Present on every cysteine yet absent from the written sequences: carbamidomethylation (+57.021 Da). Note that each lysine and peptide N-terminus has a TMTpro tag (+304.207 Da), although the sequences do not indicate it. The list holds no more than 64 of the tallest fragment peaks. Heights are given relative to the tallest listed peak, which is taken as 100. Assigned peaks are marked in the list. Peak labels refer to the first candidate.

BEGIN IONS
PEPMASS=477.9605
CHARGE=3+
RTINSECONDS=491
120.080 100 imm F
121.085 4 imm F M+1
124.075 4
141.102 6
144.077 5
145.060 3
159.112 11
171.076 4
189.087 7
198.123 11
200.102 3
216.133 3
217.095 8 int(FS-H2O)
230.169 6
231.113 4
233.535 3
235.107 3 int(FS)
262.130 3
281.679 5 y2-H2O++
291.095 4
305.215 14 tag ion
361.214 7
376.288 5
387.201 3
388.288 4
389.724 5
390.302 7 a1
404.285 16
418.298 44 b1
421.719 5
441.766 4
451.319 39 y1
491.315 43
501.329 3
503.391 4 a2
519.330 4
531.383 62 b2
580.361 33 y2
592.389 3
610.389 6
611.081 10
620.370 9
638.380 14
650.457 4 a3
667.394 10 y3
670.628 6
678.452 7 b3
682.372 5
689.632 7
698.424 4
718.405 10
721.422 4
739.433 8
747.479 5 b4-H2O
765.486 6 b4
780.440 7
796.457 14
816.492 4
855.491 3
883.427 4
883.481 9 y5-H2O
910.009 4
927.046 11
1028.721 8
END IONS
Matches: {"LLFSSEK": 0.98}
Modified residues: only the fixed ones
Formula: C54[13C]14H112N10[15N]4O18
Theoretical neutral mass: 1430.8630 Da
Precursor mass error: -2.3 ppm
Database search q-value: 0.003
Protein: Ubiquitin carboxyl-terminal hydrolase MINDY-3 (MINDY3, Q9H8M7)
Residues: 65-71

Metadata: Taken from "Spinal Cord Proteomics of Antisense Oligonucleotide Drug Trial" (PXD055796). In terms of species, the sample is from Homo sapiens. The sample: run type: fraction series; material: spinal cord tissue; extract: high-pH reversed-phase peptide fraction; fraction: 25. The protein sample was treated with trypsin for digestion. Spectra were recorded on Orbitrap Astral using HCD fragmentation.